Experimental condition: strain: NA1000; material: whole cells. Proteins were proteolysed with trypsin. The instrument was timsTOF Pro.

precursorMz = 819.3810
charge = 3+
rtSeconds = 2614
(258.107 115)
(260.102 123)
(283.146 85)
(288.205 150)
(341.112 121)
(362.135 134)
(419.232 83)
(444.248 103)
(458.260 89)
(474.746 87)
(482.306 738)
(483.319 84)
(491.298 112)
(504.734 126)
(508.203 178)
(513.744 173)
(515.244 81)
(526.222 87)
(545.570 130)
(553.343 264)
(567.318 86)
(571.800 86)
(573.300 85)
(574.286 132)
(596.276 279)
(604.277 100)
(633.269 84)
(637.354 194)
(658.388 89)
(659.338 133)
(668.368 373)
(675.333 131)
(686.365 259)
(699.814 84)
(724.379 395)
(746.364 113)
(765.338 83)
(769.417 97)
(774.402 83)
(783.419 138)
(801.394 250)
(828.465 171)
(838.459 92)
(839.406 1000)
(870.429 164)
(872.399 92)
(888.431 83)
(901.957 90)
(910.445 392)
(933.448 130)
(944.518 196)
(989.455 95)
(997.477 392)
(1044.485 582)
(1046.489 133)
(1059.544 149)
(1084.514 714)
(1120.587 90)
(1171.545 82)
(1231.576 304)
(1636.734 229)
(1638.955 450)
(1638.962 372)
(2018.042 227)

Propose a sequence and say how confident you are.
QTITELDSSSYFSSADSFAMIR - 99%

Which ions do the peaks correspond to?
m/z 288.205: y2
m/z 444.248: b4
m/z 637.354: y5
m/z 668.368: b6-18
m/z 686.365: b6
m/z 724.379: y6
m/z 801.394: b7
m/z 839.406: y7
m/z 870.429: b8-18
m/z 888.431: b8
m/z 910.445: y8
m/z 997.477: y9
m/z 1044.485: b10-18
m/z 1084.514: y10
m/z 1231.576: y11

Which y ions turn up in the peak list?
y2, y5, y6, y7, y8, y9, y10 and y11.

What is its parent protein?
Succinyl-CoA:3-ketoacid-coenzyme A transferase subunit B (CCNA_00207, A0A0H3C682), residues 72 to 93.